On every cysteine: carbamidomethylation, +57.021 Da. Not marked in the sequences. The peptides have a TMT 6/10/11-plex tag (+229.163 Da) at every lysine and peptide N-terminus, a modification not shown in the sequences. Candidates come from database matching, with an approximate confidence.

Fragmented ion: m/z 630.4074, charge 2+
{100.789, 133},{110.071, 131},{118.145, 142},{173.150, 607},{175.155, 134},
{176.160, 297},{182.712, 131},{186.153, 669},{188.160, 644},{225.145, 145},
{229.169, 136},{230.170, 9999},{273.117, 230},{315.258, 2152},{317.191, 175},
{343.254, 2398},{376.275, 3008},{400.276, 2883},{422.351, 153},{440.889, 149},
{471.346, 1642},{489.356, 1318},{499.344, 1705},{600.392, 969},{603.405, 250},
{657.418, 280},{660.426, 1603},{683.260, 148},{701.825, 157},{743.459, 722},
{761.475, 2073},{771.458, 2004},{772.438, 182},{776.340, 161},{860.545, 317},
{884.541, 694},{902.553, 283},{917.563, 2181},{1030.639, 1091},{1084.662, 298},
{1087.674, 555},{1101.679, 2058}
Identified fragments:
376.275 → y1
489.356 → y2
603.405 → y3
660.426 → y4
761.475 → y5
860.545 → y6
917.563 → y7
343.254 → b1
400.276 → b2
499.344 → b3
600.392 → b4
657.418 → b5
771.458 → b6
884.541 → b7
743.459 → y5-H2O
315.258 → a1
471.346 → a3
273.117 → internal-TGN
230.170 → cleaved tag
Peptide candidates: {"LGVTGNIK": 0.99}
Modifications: only the fixed ones; Precursor mass error: -1.0 ppm; Explained intensity: 81%; Bonds covered: 7 of 7; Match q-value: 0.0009; Species: Homo sapiens; Order taken from the database: none

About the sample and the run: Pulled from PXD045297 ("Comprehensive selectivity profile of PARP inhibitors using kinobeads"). Material from Homo sapiens was analysed. Recorded for this sample: material: lysate mix of HEK293, K-562, HepG2 cells and placenta; method: kinobeads pull-down, TMT labelled. Protein digestion was performed with trypsin.